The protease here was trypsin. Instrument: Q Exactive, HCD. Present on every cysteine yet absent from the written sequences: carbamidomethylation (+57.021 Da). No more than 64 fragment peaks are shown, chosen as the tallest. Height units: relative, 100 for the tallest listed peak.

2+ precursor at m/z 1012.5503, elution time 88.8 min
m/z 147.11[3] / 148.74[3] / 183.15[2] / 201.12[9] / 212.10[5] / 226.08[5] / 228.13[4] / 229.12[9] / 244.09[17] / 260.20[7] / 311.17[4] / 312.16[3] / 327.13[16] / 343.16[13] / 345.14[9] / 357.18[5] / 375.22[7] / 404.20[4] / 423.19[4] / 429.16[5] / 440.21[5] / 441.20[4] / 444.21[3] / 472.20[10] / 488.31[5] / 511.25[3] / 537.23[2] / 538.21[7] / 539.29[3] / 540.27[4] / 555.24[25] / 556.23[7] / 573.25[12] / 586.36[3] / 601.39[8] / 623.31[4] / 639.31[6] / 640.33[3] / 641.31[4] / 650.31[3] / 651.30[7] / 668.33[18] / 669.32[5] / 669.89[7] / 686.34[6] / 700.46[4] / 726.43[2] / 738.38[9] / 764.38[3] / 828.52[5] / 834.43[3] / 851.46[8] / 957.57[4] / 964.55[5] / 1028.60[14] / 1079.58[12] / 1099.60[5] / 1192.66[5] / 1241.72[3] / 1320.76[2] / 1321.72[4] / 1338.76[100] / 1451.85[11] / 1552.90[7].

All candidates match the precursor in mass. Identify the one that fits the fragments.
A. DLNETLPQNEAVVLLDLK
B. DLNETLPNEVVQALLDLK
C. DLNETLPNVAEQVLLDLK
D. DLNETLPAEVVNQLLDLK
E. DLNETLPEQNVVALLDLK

Answer: C
b and y ion matches: 17 for A, 16 for B, 20 for C, 16 for D and 16 for E.

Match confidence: near certain, 99%
Labelled peaks: y1+ at 147.11, a2+ at 201.12, int(PN) at 212.10, int(NE-H2O) at 226.08, int(LN) at 228.13, b2+ at 229.12, int(NE) at 244.09, y2+ at 260.20, int(PNV) at 311.17, int(NET-H2O) at 327.13, b3+ at 343.16, int(NET) at 345.14, int(LNE) at 357.18, y3+ at 375.22, a4+ at 444.21, b4+ at 472.20, y4+ at 488.31, int(PNVAE) at 511.25, b5-H2O+ at 555.24, b5-NH3+ at 556.23, b5+ at 573.25, y5+ at 601.39, int(PNVAEQ) at 639.31, b6-H2O+ at 668.33, b6-NH3+ at 669.32, y12++ at 669.89, b6+ at 686.34, y6+ at 700.46, y13++ at 726.43, y7+ at 828.52, y8+ at 957.57, y9+ at 1028.60, y11+ at 1241.72, y12-H2O+ at 1320.76, y12+ at 1338.76, y13+ at 1451.85, y14+ at 1552.90